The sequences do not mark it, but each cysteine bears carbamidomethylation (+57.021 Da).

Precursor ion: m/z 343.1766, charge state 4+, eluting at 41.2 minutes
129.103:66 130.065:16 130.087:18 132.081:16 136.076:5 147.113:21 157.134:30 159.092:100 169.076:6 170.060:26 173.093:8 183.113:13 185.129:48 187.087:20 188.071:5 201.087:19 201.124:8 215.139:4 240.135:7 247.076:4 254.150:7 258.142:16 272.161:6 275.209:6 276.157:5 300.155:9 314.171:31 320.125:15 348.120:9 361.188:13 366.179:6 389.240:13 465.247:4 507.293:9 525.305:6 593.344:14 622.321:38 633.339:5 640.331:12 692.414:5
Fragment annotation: y1-H2O (129.103) | y1-NH3 (130.087) | Imm-Y (136.076) | y1 (147.113) | a2 (157.134) | Imm-W (159.092) | AE-CO internal (173.093) | b2 (185.129) | AE internal (201.087) | MD internal (247.076) | y4-H2O(2+) (254.150) | y2 (275.209) | AEV internal (300.155) | b3 (314.171) | y4-H2O (507.293) | y4 (525.305) | y5-H2O (622.321) | y5 (640.331)
Peptide matches:
  LAEVWMDSYKK: secure
Formula: C63H96N14O18S
Bonds covered: 6 of 10
Observed mass: 1368.677 Da
Residues the ladder does not order: L1-A2, V4-M6, S8-Y9

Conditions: Derived from Homo sapiens. Digestion was done with trypsin. The data were collected using HCD fragmentation.